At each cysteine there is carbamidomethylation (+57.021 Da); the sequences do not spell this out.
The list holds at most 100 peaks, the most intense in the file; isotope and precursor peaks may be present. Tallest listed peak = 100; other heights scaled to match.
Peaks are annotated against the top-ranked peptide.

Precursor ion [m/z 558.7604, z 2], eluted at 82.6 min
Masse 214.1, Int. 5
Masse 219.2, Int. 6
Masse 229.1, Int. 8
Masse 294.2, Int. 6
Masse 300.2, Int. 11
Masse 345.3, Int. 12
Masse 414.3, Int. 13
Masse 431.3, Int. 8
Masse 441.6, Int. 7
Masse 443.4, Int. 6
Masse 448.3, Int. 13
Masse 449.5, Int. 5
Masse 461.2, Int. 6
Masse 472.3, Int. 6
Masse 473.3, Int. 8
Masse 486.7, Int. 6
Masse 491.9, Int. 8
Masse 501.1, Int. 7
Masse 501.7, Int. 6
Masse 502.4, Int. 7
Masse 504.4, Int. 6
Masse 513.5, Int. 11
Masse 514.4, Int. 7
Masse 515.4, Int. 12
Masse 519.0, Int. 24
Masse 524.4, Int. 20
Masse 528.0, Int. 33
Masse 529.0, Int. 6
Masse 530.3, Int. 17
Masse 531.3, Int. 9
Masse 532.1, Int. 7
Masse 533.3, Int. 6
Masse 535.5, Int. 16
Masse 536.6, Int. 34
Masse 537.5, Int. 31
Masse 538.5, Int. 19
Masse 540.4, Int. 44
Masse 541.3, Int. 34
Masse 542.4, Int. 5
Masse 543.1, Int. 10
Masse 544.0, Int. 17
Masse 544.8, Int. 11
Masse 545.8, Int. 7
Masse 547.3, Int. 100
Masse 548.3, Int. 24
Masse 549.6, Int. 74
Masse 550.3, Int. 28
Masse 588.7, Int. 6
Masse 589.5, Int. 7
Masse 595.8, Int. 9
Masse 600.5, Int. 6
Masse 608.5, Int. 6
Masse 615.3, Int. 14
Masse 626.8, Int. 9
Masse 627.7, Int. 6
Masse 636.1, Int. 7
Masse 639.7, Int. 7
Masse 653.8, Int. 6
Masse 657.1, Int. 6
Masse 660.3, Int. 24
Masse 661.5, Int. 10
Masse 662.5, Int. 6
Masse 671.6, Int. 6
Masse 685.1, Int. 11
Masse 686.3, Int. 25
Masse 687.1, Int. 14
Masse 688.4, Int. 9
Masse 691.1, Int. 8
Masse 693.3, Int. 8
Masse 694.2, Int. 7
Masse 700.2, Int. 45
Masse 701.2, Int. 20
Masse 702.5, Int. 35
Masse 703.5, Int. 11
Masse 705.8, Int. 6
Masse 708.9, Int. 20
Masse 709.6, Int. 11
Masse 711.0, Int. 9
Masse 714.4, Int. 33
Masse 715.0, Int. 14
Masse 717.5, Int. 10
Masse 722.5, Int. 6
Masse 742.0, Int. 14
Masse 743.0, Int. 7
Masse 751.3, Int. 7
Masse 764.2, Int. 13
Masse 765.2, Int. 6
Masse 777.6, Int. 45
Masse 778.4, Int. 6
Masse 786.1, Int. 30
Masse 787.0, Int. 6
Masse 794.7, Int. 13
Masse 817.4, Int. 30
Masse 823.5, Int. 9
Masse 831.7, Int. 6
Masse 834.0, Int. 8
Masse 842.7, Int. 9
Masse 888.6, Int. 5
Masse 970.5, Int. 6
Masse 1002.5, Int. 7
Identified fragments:
- 294.2: y_2 +FK
- 528.0: y_4 +YA
- 615.3: y_5 +S
- 686.3: y_6 +A
- 817.4: y_7 +M
- 1002.5: y_10 +GGA
- 229.1: b_3 +[+43.0058]-AGG
- 300.2: b_4 +A
- 431.3: b_5 +M
- 823.5: b_9
- 970.5: b_10 +F
- 549.6: precursor-H2O^2+
- 529.0: y_4 iso1
Assignment: [+43.0058]-AGGAMASYAFK, 85%; else none of these, 15%
Modified residues: carbamylation on the N-terminus
Molecular formula: C49H73N13O15S
Mass error: -0.7 ppm
Explained intensity: 17%
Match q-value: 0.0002
From protein: UPF0340 protein YwlG (ywlG, P39157)
Measured neutral mass: 1115.506 Da
Stretches of unproven order: Y8-A9

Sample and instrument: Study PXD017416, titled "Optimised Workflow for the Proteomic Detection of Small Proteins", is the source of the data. The sample material stems from Bacillus subtilis subsp. subtilis str. 168. Experimental condition: strain: 168 trp+; material: cells; extract: Lys-C digest; method: LTQ Orbitrap Elite, CID. Fragmentation: CID. MS2 resolution: low (0.5 m/z tolerance).